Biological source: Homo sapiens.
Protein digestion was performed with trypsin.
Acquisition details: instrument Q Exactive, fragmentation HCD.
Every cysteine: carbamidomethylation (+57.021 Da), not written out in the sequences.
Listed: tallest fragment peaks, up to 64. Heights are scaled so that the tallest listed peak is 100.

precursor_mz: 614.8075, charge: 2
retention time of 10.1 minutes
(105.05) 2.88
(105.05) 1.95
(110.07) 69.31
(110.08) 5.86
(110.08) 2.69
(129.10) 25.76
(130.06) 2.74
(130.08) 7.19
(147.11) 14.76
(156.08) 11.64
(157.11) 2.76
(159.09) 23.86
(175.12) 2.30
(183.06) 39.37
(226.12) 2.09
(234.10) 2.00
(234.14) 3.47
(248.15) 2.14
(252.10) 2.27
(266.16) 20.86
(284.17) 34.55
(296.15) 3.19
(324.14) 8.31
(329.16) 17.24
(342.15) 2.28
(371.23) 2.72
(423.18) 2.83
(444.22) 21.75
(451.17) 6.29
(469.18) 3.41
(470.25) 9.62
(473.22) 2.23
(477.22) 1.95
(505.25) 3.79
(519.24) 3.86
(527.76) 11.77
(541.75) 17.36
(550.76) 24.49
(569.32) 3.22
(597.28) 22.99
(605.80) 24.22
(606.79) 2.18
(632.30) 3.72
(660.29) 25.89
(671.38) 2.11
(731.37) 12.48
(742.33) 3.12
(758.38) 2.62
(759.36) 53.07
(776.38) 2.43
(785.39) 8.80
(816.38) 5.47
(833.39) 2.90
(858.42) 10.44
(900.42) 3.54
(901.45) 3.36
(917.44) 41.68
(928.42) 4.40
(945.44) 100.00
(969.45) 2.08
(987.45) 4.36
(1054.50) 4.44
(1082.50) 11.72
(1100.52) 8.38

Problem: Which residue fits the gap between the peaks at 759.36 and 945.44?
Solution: The gap is 186.08, which matches tryptophan (W), residue mass 186.08.

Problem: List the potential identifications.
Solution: RATDSEVWHK
Chance of being right: 99%

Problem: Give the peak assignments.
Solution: 945.44 [b8+], 110.07 [imm(H)], 759.36 [b7+], 917.44 [a8+], 284.17 [y2+], 660.29 [b6+], 129.10 [y1-H2O+], 605.80 [precursor-H2O++], 159.09 [imm(W)], 444.22 [b4+], 266.16 [y2-H2O+], 541.75 [b9++], 147.11 [y1+], 731.37 [a7+], 527.76 [y9-H2O++], 1082.50 [b9+], 470.25 [y3+], 785.39 [y6+], 324.14 [int WH], 130.08 [y1-NH3+], 1054.50 [a9+], 928.42 [b8-NH3+], 632.30 [a6+], 900.42 [y7+], 569.32 [y4+], 296.15 [int WH-CO], 742.33 [b7-NH3+], 473.22 [b8++]

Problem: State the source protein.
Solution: Titin (TTN, Q8WZ42), residues 14750 to 14759.

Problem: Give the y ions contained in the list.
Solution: y1, y2, y3, y4, y6 and y7.